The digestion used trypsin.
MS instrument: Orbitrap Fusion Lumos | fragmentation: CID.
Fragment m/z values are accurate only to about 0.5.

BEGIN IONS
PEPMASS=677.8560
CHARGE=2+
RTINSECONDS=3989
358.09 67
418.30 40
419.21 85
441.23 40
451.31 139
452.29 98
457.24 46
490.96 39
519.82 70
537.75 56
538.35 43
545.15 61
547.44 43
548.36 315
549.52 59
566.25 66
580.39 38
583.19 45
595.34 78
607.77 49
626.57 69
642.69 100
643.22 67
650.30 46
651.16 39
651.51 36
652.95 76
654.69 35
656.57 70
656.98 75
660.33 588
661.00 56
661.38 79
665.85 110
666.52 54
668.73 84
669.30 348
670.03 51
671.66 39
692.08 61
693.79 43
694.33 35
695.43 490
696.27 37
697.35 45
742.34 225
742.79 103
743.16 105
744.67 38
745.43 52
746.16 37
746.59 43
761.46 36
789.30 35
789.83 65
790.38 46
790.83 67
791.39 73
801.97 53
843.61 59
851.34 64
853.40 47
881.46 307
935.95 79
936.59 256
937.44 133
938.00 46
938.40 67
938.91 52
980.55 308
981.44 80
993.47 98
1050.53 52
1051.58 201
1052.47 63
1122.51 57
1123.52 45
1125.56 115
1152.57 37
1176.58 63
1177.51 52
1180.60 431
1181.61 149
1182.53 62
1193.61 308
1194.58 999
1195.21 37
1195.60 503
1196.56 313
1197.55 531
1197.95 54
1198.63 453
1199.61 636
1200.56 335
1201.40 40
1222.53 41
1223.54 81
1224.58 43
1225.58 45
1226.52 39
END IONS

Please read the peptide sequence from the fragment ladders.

A neutral mass of 1353.697 Da follows from the precursor at m/z 677.8560 with charge 2+.

b series, reading in from the N-terminus, initial value a proton (1.007):
b1 419.21: +418.20 = N with the terminal +304.21
b2 566.25: +147.04 = F
b3 695.43: +129.18 = E
b4 881.46: +186.03 = W
b5 980.55: +99.09 = V
b6 1051.58: +71.03 = A
b7 1180.60: +129.02 = E
MH+ - H2O - last b ion: 156.09 = R

We match the spectrum to [+304.2071]-NFEWVAER, calculated mass 1353.700 Da.

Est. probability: 0.99
Assignments:
b1	419.21
y4-NH3	457.24
a2	538.35
b2-H2O	548.36
b2-H2O 13C	549.52
b2	566.25
y5	660.33
prec-H2O++	669.30
b3	695.43
b3 13C	696.27
b4	881.46
y7	936.59
y7 13C	937.44
b5	980.55
b5 13C	981.44
b6	1051.58
b6 13C	1052.47
b7	1180.60
b7 13C	1181.61